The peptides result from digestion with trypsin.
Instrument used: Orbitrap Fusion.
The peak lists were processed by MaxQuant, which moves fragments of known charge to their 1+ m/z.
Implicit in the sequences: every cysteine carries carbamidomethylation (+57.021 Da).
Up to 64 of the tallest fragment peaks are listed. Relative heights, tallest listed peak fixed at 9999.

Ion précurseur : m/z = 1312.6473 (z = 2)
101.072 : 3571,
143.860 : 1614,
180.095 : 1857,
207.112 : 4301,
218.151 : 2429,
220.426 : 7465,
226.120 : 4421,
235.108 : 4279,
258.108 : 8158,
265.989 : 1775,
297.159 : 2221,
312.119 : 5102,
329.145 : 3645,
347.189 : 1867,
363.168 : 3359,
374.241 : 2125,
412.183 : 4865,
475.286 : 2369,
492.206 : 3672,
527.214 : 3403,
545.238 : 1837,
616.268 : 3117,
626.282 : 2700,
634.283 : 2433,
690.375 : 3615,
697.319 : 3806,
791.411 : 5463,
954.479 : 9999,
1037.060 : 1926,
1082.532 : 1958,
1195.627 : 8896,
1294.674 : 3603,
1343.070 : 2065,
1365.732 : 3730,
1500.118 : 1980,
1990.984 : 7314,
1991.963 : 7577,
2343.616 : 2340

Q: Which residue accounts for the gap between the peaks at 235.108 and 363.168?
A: For a gap of 128.060, the match is glutamine (Q), with residue mass 128.059.

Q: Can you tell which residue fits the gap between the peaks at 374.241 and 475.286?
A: Gap of 101.045 observed, consistent with residue mass 101.048 for threonine (T).

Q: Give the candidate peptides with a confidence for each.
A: SFQEAAPQADDVAVLQYTGGTTGVAK
Assignment confidence: almost certain, 99%

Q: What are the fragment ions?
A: 101.072 imm Q, 207.112 a2, 218.151 y2, 226.120 internal PQ, 235.108 b2, 258.108 internal QE, 329.145 internal QEA, 363.168 b3, 374.241 y4, 412.183 internal PQAD, 475.286 y5, 492.206 b4, 545.238 b5-H2O, 616.268 b6-H2O, 634.283 b6, 690.375 y8, 791.411 y9, 954.479 y10, 1082.532 y11, 1195.627 y12, 1365.732 y14, 1990.984 y20, 1991.963 b19